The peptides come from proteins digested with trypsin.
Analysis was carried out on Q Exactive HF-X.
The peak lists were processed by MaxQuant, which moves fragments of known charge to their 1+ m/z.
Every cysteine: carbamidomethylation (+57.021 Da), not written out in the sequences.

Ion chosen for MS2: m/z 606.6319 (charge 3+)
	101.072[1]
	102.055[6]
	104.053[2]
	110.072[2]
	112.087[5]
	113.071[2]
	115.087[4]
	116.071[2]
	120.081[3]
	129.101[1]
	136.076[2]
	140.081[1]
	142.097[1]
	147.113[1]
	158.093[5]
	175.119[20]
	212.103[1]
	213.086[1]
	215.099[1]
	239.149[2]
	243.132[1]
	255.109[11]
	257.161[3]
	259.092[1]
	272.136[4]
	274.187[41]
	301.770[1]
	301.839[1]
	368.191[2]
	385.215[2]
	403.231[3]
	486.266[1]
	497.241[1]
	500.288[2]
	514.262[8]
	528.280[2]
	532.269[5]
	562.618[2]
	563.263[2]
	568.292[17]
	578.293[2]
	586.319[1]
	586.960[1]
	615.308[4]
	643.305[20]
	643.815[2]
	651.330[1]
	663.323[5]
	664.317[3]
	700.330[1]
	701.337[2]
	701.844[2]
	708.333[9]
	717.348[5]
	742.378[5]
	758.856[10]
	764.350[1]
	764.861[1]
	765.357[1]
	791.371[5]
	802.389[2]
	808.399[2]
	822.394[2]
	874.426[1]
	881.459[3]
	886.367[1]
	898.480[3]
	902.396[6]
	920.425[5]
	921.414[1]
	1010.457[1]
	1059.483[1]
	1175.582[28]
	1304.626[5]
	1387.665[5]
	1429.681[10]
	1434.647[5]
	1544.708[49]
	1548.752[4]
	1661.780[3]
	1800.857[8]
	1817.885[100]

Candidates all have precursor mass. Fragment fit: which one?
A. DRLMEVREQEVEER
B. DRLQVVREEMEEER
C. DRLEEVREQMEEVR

The answer is C.

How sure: confident, 99%
Ion assignments:
mz,ion
175.12,y1
274.19,y2
403.23,y3
532.27,y4
663.32,y5
791.37,y6
920.43,y7
1175.58,y9
1304.63,y10
717.35,y11^2+
568.29,y13^3+
272.14,b2
385.22,b3
514.26,b4
643.31,b5
742.38,b6
898.48,b7
578.29,b9^2+
643.82,b10^2+
708.33,b11^2+
1544.71,b12
822.39,b13^2+
158.09,y1-NH3
257.16,y2-NH3
902.40,y7-H2O
1059.48,y8-NH3
764.86,y12-H2O^2+
765.36,y12-NH3^2+
255.11,b2-NH3
368.19,b3-NH3
497.24,b4-NH3
881.46,b7-NH3
764.35,b12-NH3^2+
486.27,a4
615.31,a5
1817.89,p
243.13,int LE
259.09,int EE
528.28,int RLEE
101.07,Imm-Q
102.06,Imm-E
104.05,Imm-M
112.09,Imm-R-NH3